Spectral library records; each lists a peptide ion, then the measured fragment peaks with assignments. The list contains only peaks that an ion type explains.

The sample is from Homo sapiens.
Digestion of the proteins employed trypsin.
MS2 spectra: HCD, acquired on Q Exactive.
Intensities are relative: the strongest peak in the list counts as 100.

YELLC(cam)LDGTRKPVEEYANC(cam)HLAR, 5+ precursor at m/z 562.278
102.055	8	immonium E
110.071	6	immonium H
112.087	5	immonium R-17
131.081	10	internal GT-28
133.043	14	immonium C(cam)
136.076	100	immonium Y
159.076	10	internal GT
175.119	10	y1
197.128	5	internal PV
199.180	19	internal LL-28
215.139	11	internal EL-28
227.175	5	internal LL
243.134	5	internal EL
246.127	21	internal LC(cam)-28
246.156	5	y2
265.118	45	a2
274.122	12	internal LC(cam)
293.113	28	b2
359.240	10	y3
387.206	5	internal LLC(cam)
406.197	6	b3
496.300	7	y4
502.741	5	y8^2
634.317	11	y16^3
656.329	8	y5
672.660	13	y17^3
710.355	14	y18^3
763.699	27	y19^3
770.370	14	y6
801.396	10	y20^3
841.408	12	y7
950.975	6	y16^2
1004.472	8	y8
1008.483	10	y17^2
1065.031	5	y18^2
1133.516	5	y9
How sure: 99%

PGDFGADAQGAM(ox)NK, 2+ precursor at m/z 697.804
120.081	50	immonium F
127.086	10	a2
129.066	11	internal GA
129.102	44	y1-18
130.086	11	y1-17
147.113	26	y1
155.081	23	b2
244.129	9	y2-17
261.155	15	y2
270.108	100	b3
389.181	32	a4
391.162	5	y3-17
408.190	16	y3
417.176	18	b4
472.251	18	y5-64
474.198	8	b5
536.248	29	y5
545.235	15	b6
660.260	20	b7
664.308	11	y6
665.803	26	parent-64^2
671.345	14	y7-64
735.345	30	y7
786.369	13	y8-64
850.369	21	y8
857.411	9	y9-64
859.358	5	b9
914.428	28	y10-64
921.407	12	y9
978.428	42	y10
1061.496	11	y11-64
1125.494	14	y11
1176.520	9	y12-64
1233.545	14	y13-64
1297.548	16	y13
How sure: 99%

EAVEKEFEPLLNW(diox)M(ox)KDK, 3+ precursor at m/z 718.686
102.055	45	a1
120.081	47	immonium F
129.102	63	y1-18
130.086	11	y1-17
147.113	17	y1
173.092	49	a2
183.076	25	b2-18
183.149	34	internal PL-28
201.087	64	b2
211.144	21	internal PL
227.103	13	internal EP
229.118	15	internal VE
240.134	33	internal EK-18
258.145	14	internal EK
262.139	19	y2
277.118	13	internal EF
282.145	26	b3-18
300.155	17	b3
390.235	11	y3
491.736	24	y7^2
534.255	35	internal EKEF
564.805	27	y9-64^2
596.804	59	y9^2
652.322	11	y10-18^2
668.324	38	b6-18
686.335	17	b6
691.342	15	y5-64
712.682	15	parent-18^3
738.310	15	y5-17
755.337	15	y5
799.378	12	y12^2
805.382	63	y6-64
815.392	31	b7-18
831.428	12	y13-64^2
833.403	18	b7
852.355	15	y6-17
863.427	24	y13^2
869.380	99	y6
918.466	70	y7-64
927.951	13	y14^2
944.434	62	b8-18
962.445	67	b8
965.438	11	y7-17
982.464	100	y7
1031.551	15	y8-64
1095.550	23	y8
1128.603	43	y9-64
1154.571	17	b10-18
1172.581	20	b10
1192.602	63	y9
How sure: 90%

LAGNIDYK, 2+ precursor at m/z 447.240
129.066	2	internal AG
129.102	20	y1-18
130.086	9	y1-17
136.075	8	immonium Y
147.113	20	y1
157.133	86	a2
172.071	16	internal GN
185.128	33	b2
200.139	2	internal NI-28
228.134	4	internal NI
229.118	1	internal ID
242.149	2	b3
243.109	15	internal AGN
251.102	2	internal DY-28
279.097	2	internal DY
285.156	6	internal GNI
292.165	9	y2-18
310.176	80	y2
328.198	7	a4
343.160	4	internal NID
356.192	8	b4
392.181	1	internal IDY
400.182	17	internal GNID
407.190	3	y3-18
425.202	36	y3
520.277	2	y4-18
538.285	14	y4
635.300	4	y5-17
652.330	7	y5
692.324	3	y6-17
709.349	96	y6
762.376	2	y7-18
763.363	1	y7-17
780.386	100	y7
How sure: 99%

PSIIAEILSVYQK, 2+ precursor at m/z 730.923
102.055	5	immonium E
129.102	13	y1-18
130.086	6	y1-17
136.076	11	immonium Y
147.113	9	y1
157.097	22	a2
167.081	38	b2-18
173.128	5	internal SI-28
185.092	79	b2
199.180	8	internal II-28
201.123	8	internal SI
227.175	6	internal II
257.161	6	y2-18
258.145	12	y2-17
270.181	7	a3
275.171	12	y2
280.165	69	b3-18
292.129	14	internal YQ
298.176	89	b3
314.171	12	internal IAE
314.207	5	internal SII
369.213	5	y6^2
383.265	25	a4
411.260	25	b4
427.255	13	internal IIAE
438.234	44	y3
454.303	7	a5
464.286	6	b5-18
482.297	8	b5
537.301	14	y4
593.327	6	b6-18
611.338	17	b6
624.334	40	y5
724.424	9	b7
737.417	34	y6
837.507	4	b8
850.501	30	y7
979.544	46	y8
1050.581	100	y9
1163.665	61	y10
1276.748	16	y11
1363.782	19	y12
How sure: 99%